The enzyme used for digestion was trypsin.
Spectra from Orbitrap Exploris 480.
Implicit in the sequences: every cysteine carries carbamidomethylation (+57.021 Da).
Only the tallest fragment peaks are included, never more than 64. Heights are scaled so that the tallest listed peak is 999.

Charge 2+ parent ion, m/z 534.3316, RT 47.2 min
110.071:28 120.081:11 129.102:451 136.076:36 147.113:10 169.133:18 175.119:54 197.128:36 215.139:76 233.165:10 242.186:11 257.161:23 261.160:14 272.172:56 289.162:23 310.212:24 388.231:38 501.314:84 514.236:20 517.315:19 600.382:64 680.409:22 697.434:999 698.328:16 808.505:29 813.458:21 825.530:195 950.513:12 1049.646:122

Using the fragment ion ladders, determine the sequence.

Precursor (2+) at m/z 534.3316: neutral mass 1066.649 Da.

y series, reading in from the C-terminus, initial value water plus a proton (19.018):
y1 175.119: +156.101 = R
y ion 289.162: +114.043 = tentatively N, or G + G
y ion 388.231: +99.069 = V
y ion 501.314: +113.083 = L/I
y ion 600.382: +99.068 = V
y ion 697.434: +97.052 = P
y ion 825.530: +128.096 = K
Remainder from the last y ion to MH+: 242.13 = tentatively E + L/I, or K + N, order unknown

Together the steps give <242.13>KPVLV<114.043>R, with each open stretch written as its mass. Each L may be isoleucine.

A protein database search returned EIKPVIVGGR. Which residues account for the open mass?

The gap of 242.13 is EI, calculated 242.127.
The gap of 114.043 is GG, calculated 114.043.
Its calculated mass is 1066.650 Da, and the precursor gives 1066.649.

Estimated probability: 0.99
Fragment annotation: 697.434: y7; 825.530: y8; 501.314: y5; 215.139: a2; 600.382: y6; 175.119: y1; 388.231: y4; 197.128: int(PV); 808.505: y8-NH3; 310.212: int(PVI); 289.162: y3; 680.409: y7-NH3; 169.133: int(PV-CO); 242.186: int(IK)